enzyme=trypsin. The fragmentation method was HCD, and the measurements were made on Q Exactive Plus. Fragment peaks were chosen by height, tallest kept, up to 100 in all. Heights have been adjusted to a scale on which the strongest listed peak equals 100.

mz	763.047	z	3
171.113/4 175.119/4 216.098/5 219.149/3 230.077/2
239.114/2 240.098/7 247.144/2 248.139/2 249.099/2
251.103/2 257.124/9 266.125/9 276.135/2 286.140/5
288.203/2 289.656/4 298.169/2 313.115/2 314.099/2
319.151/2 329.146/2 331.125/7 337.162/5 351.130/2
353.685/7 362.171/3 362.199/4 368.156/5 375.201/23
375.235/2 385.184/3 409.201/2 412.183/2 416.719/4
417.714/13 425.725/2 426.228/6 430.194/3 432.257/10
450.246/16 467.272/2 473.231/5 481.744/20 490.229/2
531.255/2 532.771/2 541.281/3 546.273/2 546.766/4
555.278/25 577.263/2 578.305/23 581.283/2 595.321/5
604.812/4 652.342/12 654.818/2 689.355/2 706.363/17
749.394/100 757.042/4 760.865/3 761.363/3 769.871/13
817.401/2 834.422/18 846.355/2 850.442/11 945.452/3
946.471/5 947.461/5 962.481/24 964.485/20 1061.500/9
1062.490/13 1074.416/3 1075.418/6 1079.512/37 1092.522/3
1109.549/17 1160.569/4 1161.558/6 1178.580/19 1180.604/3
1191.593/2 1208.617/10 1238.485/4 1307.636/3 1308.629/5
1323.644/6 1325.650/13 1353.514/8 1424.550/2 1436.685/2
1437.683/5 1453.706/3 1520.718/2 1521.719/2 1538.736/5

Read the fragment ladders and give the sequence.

For precursor m/z 763.047 and charge 3+: neutral mass 2286.119 Da.

y series from the C-terminal end, starting value H2O + H+ (19.018):
y1 175.119: +156.101 = R
y2 288.203: +113.084 = L/I
y3 375.235: +87.032 = S
y4 432.257: +57.022 = G
y5 595.321: +163.064 = Y
y6 652.342: +57.021 = G
y7 749.394: +97.052 = P
y8 850.442: +101.048 = T
y9 964.485: +114.043 = N
y10 1079.512: +115.027 = D
y11 1178.580: +99.068 = V
y12 1325.650: +147.070 = F
y13 1453.706: +128.056 = Q
What remains between the final y ion and the whole peptide (MH+)? 833.42 = a gap that this step does not resolve

b series, read from the N-terminus, beginning at a proton (1.007):
b2 266.125: +265.118 = a gap that could be H + Q
b3 337.162: +71.037 = A
b4 450.246: +113.084 = L/I
b5 578.305: +128.059 = Q
b6 706.363: +128.058 = Q
b7 834.422: +128.059 = Q
b8 962.481: +128.059 = Q
b9 1109.549: +147.068 = F
b10 1208.617: +99.068 = V
b11 1323.644: +115.027 = D
b12 1437.683: +114.039 = N
b13 1538.736: +101.053 = T

That gives <gap 265.118>ALQQQQFVDNTPGYGSLR; these steps do not settle the rest. Read L as L or I.

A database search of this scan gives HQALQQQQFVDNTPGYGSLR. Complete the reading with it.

HQ weighs 265.117, for the gap of 265.118.
The whole peptide comes to 2286.114 Da, against 2286.119 measured.

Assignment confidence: very high, 99%
Explained peaks: 175.119 is y1, 216.098 is internal-NT, 219.149 is internal-FV-CO, 230.077 is internal-DN, 247.144 is internal-FV, 248.139 is internal-QF-CO, 249.099 is b2-NH3, 257.124 is internal-QQ, 266.125 is b2, 276.135 is internal-QF, 288.203 is y2, 289.656 is b5++, 313.115 is internal-DNT-H2O, 319.151 is b3-H2O, 329.146 is internal-VDN, 331.125 is internal-DNT, 337.162 is b3, 353.685 is b6++, 362.171 is internal-FVD, 375.201 is y7++, 375.235 is y3, 385.184 is internal-QQQ, 409.201 is b7-NH3++, 416.719 is y8-H2O++, 417.714 is b7++, 425.725 is y8++, 430.194 is internal-VDNT, 432.257 is y4, 450.246 is b4, 473.231 is b8-NH3++, 481.744 is b8++, 490.229 is internal-QFVD, 531.255 is y10-H2O++, 546.273 is b9-H2O++, 546.766 is b9-NH3++, 555.278 is b9++, 578.305 is b5, 581.283 is y11-NH3++, 595.321 is y5, 604.812 is b10++, 652.342 is y6, 654.818 is y12-NH3++, 706.363 is b6, 749.394 is y7, 757.042 is prec-H2O+++, 760.865 is b13-H2O++, 761.363 is b13-NH3++, 769.871 is b13++, 817.401 is b7-NH3, 834.422 is b7, 850.442 is y8, 945.452 is b8-NH3, 946.471 is y9-H2O, 947.461 is y9-NH3, 962.481 is b8, 964.485 is y9, 1061.500 is y10-H2O, 1062.490 is y10-NH3, 1079.512 is y10, 1092.522 is b9-NH3, 1109.549 is b9, 1160.569 is y11-H2O, 1161.558 is y11-NH3, 1178.580 is y11, 1191.593 is b10-NH3, 1208.617 is b10, 1307.636 is y12-H2O, 1308.629 is y12-NH3, 1323.644 is b11, 1325.650 is y12, 1436.685 is y13-NH3, 1437.683 is b12, 1453.706 is y13, 1520.718 is b13-H2O, 1521.719 is b13-NH3, 1538.736 is b13